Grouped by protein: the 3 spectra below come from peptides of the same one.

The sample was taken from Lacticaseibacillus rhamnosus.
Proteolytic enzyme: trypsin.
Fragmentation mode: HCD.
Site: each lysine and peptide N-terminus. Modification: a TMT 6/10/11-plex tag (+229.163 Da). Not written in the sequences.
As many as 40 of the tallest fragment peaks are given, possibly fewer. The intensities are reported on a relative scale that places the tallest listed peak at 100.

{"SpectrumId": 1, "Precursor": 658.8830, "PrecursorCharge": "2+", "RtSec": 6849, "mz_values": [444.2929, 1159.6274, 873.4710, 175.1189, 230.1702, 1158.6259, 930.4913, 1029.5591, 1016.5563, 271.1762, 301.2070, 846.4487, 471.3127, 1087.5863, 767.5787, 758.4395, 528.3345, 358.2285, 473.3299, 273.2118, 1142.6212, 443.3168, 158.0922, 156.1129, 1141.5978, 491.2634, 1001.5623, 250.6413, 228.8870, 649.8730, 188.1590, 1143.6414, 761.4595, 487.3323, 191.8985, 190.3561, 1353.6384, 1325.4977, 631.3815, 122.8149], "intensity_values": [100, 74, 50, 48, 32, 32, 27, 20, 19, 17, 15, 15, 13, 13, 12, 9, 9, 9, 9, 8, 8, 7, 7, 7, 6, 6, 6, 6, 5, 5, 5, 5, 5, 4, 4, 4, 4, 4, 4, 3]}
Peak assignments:
* 175.1189 = y1 +R
* 444.2929 = y4 +GVL
* 846.4487 = y8
* 1016.5563 = y10 +GL
* 301.2070 = b1 +A
* 358.2285 = b2 +G
* 471.3127 = b3 +L
* 528.3345 = b4 +G
* 758.4395 = b6 +MV
* 873.4710 = b7 +D
* 930.4913 = b8 +G
* 1029.5591 = b9 +V
* 158.0922 = y1-NH3
* 271.1762 = y2-NH3
* 273.2118 = a1
* 443.3168 = a3
* 1001.5623 = a9
* 649.8730 = prec-H2O++
* 230.1702 = intact tag
Suggested sequence: AGLGMVDGVLR (0.99)

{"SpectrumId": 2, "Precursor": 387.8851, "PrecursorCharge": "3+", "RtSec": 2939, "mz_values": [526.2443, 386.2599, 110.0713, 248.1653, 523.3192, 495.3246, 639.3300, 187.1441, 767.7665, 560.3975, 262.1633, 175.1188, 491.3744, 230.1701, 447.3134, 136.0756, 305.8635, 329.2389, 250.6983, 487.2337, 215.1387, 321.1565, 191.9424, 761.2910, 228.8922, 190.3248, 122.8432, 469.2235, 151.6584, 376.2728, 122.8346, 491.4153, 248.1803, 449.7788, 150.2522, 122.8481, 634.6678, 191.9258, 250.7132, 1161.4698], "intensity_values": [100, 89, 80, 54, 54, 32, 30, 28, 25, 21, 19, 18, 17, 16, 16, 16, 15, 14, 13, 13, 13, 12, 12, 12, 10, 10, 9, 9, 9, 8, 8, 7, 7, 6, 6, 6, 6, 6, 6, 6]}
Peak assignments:
* 175.1188 = y1 +R
* 469.2235 = y3 +MY
* 526.2443 = y4 +G
* 639.3300 = y5 +I
* 329.2389 = b1 +V
* 386.2599 = b2 +G
* 523.3192 = b3 +H
* 262.1633 = b3++
* 321.1565 = y2-NH3
* 495.3246 = a3
* 110.0713 = immonium H
* 136.0756 = immonium Y
* 230.1701 = intact tag
Suggested sequence: VGHIGMYR (0.99)

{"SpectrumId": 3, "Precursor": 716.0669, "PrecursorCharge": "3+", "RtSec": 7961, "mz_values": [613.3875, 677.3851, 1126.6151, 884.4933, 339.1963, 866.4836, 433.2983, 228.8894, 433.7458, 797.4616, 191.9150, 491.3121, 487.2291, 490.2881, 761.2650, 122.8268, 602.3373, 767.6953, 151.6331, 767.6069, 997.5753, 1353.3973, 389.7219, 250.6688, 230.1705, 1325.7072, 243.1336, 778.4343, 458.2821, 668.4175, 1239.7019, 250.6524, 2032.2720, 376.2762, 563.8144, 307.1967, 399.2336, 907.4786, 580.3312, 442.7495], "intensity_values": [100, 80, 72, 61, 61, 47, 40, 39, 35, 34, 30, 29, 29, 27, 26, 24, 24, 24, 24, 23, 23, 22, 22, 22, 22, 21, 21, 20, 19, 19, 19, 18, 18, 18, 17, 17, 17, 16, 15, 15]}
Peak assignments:
* 376.2762 = y1 +K
* 433.2983 = y2 +G
* 580.3312 = y3 +M[Oxidation]
* 677.3851 = y4 +P
* 339.1963 = y4++
* 778.4343 = y5 +T
* 389.7219 = y5++
* 907.4786 = y6 +E
* 458.2821 = b2 +DL
* 668.4175 = b4 +PL
* 797.4616 = b5 +E
* 884.4933 = b6 +S
* 997.5753 = b7 +I
* 1126.6151 = b8 +E
* 1239.7019 = b9 +I
* 613.3875 = y4-CH4SO
* 307.1967 = y4-CH4SO++
* 866.4836 = b6-H2O
* 243.1336 = int LE
* 230.1705 = intact tag
Suggested sequence: DLPLESIEIETPM[Oxidation]GK (0.99)

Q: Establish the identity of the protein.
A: Uracil phosphoribosyltransferase (upp, A0A508Z891).

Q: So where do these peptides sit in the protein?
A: DLPLESIEIETPMGK (47-61), AGLGMVDGVLR (80-90), VGHIGMYR (97-104).

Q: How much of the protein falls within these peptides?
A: The peptides cover 34 of the 209 residues, i.e. 16%.